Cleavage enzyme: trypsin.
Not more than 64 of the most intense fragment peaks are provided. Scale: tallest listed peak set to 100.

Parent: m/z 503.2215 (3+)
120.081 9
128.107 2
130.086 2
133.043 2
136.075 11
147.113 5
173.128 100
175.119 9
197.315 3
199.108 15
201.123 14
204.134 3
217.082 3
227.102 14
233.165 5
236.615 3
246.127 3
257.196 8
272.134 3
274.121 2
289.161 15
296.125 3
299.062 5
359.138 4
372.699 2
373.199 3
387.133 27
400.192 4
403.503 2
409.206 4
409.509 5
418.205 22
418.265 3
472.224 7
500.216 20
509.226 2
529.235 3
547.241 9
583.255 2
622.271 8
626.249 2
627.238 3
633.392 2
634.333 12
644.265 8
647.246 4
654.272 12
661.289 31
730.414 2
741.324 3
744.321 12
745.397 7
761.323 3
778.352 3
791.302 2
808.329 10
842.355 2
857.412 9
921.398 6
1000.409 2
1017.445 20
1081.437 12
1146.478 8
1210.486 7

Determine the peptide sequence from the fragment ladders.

Precursor neutral mass is 1506.643 Da (m/z 503.2215, charge state 3+).

y series, C-terminal residue first, counted from water plus a proton (19.018):
y1 175.119: +156.101 = R
y2 289.161: +114.042 = N
y3 418.205: +129.044 = E
y4 547.241: +129.036 = E
y5 661.289: +114.048 = N
y6 808.329: +147.040 = M(+15.99)
y7 921.398: +113.069 = L/I
y8 1081.437: +160.039 = C(+57.02)
y9 1210.486: +129.049 = E
MH+ - last y ion: 297.16 = an unread stretch

The steps fix (297.16 Da)EC(+57.02)LM(+15.99)NEENR, where a mass stands for residues that they leave open. Mass does not tell L from I, so L stands for either.

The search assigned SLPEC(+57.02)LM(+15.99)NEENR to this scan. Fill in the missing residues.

The gap of 297.16 is SLP, calculated 297.169.
Calculated mass 1506.644 Da; observed 1506.643 Da.

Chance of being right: 0.99
Identified fragments:
133.043: imm(C(cam))
173.128: a2
175.119: y1
199.108: internal PE-CO
201.123: b2
227.102: internal PE
246.127: internal C(+57.02)L-CO
272.134: y2-NH3
274.121: internal C(+57.02)L
289.161: y2
387.133: internal PEC(+57.02)
400.192: y3-H2O
409.206: b4-H2O
418.205: y3
500.216: internal LPEC(+57.02)
529.235: y4-H2O
547.241: y4
622.271: y10-CH4SO^2
644.265: y5-NH3
654.272: y10^2
661.289: y5
791.302: y6-NH3
808.329: y6
857.412: y7-CH4SO
921.398: y7
1017.445: y8-CH4SO
1081.437: y8
1146.478: y9-CH4SO
1210.486: y9